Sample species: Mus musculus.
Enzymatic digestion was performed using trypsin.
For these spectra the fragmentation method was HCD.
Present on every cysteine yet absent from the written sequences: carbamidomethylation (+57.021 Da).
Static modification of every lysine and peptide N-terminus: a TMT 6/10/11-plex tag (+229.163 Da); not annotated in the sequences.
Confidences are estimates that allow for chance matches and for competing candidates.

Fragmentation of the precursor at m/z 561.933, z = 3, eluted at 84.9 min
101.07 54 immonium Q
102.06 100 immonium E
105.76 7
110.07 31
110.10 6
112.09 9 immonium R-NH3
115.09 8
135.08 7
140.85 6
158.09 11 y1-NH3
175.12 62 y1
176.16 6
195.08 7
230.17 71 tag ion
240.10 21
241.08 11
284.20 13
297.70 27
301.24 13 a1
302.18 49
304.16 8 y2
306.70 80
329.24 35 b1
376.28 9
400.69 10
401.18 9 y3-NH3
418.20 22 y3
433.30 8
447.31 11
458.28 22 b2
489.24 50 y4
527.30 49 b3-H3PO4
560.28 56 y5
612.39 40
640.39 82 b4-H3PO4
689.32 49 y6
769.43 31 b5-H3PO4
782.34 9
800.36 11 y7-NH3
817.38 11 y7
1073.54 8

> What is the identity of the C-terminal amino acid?
R, that is, arginine.

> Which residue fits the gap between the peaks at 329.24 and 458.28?
Gap 129.04: glutamate (E), residue mass 129.04.

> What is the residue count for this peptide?
12 residues long.

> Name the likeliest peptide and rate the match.
VES(+79.97)LEQEAANER
Confidence: 99%
Competing matches: none

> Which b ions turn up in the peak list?
b1 and b2.

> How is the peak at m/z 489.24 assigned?
Peak at m/z 489.24, assigned y4: the last 4 residues (ANER), charge 1+.

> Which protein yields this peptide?
Amyloid-beta precursor protein (App, P12023), residues 439 to 450.